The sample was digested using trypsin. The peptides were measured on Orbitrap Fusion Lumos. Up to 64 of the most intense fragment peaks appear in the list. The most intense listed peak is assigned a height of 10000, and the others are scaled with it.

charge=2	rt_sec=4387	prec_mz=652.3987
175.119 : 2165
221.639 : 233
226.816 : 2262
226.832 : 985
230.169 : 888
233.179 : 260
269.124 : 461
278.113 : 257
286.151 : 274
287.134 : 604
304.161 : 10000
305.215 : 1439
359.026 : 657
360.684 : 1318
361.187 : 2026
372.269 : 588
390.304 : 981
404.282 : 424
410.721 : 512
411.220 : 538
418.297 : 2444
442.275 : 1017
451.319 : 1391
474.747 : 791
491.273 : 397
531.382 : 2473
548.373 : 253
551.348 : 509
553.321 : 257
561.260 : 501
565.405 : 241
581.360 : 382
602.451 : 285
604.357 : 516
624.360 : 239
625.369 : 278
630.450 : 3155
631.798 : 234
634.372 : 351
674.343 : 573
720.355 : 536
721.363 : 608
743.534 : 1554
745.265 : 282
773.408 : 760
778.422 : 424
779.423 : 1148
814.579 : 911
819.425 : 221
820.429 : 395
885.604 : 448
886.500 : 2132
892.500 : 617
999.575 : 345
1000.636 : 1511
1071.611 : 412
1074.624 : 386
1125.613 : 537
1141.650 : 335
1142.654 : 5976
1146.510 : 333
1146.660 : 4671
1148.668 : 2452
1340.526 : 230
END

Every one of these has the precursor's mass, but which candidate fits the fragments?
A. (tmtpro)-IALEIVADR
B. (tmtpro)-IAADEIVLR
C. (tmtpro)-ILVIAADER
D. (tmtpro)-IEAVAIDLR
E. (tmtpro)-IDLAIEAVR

(tmtpro)-ILVIAADER, choice C. Matched ions (b and y): 4 for A, 3 for B, 13 for C, 3 for D and 3 for E.

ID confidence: very strong
Peak labels: 304.161 is y2 | 630.450 is b3 | 531.382 is b2 | 418.297 is b1 | 175.119 is y1 | 886.500 is y8 | 743.534 is b4 | 1000.636 is b7 | 305.215 is cleaved tag | 390.304 is a1 | 814.579 is b5 | 773.408 is y7 | 287.134 is y2-NH3 | 674.343 is y6 | 561.260 is y5 | 885.604 is b6 | 602.451 is a3 | 286.151 is y2-H2O